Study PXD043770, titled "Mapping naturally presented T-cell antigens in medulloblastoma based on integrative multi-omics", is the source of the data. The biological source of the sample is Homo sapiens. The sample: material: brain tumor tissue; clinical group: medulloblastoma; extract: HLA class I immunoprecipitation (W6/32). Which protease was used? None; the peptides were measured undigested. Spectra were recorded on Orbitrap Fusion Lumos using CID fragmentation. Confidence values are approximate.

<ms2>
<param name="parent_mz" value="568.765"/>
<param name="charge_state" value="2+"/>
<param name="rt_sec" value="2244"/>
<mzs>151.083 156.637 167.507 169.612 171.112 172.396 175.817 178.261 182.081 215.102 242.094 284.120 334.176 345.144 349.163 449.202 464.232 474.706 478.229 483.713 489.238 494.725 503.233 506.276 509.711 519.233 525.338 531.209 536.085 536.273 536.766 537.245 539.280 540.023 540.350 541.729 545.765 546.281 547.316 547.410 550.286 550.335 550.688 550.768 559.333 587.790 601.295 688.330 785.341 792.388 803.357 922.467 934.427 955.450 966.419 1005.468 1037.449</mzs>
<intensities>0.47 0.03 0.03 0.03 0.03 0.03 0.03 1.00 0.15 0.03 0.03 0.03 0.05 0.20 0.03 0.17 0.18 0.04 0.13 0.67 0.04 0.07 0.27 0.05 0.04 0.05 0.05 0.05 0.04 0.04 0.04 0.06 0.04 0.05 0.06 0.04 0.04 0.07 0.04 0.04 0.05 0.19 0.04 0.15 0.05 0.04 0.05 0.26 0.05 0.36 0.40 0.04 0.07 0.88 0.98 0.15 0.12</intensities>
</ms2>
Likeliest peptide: VAYDSKQYY, 99%
PTMs: none; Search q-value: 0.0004; From protein: Zinc finger RNA-binding protein (ZFR, Q96KR1); Location: 153-161; Protein's organism: Homo sapiens; Residues whose order the peaks leave open: K6-Q7
Assigned peaks: b2 = 171.112; y1 = 182.081; b3 = 334.176; y2 = 345.144; b4 = 449.202; y7-H2O^2 = 474.706; b8^2 = 478.229; y7^2 = 483.713; y8^2 = 519.233; y4 = 601.295; y5 = 688.330; y6-H2O = 785.341; b7 = 792.388; y6 = 803.357; b8 = 955.450; y7 = 966.419; y8 = 1037.449